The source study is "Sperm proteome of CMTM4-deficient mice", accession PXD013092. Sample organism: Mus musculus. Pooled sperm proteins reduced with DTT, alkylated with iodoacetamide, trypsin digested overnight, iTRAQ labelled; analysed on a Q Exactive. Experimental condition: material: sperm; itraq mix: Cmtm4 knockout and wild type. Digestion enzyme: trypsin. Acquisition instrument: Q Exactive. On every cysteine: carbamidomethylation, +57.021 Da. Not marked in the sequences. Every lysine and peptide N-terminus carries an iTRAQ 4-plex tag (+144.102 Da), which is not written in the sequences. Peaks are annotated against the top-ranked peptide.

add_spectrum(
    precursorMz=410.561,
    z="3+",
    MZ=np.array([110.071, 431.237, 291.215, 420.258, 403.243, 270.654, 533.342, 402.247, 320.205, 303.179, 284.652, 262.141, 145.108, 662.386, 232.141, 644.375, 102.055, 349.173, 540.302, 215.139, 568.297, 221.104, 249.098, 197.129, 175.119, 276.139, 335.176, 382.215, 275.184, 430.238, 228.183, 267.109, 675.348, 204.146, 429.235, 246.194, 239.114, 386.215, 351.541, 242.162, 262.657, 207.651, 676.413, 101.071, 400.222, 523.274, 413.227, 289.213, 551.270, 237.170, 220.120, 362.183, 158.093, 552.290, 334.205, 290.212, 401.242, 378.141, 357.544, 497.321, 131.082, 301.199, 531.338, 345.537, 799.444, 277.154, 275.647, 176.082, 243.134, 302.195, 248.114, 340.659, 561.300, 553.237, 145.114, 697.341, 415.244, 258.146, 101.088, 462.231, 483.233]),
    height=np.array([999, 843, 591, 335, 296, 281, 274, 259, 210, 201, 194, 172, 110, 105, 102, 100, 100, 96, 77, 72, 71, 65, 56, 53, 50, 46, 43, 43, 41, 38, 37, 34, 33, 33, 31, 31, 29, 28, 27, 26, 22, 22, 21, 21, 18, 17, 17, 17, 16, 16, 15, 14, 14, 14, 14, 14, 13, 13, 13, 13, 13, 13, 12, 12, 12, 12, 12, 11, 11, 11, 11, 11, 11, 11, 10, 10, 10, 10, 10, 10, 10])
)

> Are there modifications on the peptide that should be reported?
No, nothing to report.

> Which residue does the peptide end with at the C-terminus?
Lysine (K).

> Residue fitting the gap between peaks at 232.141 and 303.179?
A difference of 71.038 is observed; it matches alanine (A), residue mass 71.037.

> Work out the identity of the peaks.
291.215	y1 +K
420.258	y2 +E
533.342	y3 +L
662.386	y4 +E
799.444	y5 +H
400.222	y5^2+
232.141	b1 +S
303.179	b2 +A
431.237	b3 +Q
568.297	b4 +H
284.652	b4^2+
697.341	b5 +E
349.173	b5^2+
402.247	y2-18
644.375	y4-18
413.227	b3-18
551.270	b4-17
275.647	b4-18^2+
276.139	b4-17^2+
340.659	b5-17^2+
204.146	a1
275.184	a2
403.243	a3
540.302	a4
215.139	int. EL-28
239.114	int. HE-28
243.134	int. EL
249.098	int. HE-18
267.109	int. HE
101.071	imm. Q
102.055	imm. E
110.071	imm. H
145.108	whole tag

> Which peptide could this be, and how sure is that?
SAQHELEK
Conf.: 0.99
Lower-ranked matches: n/a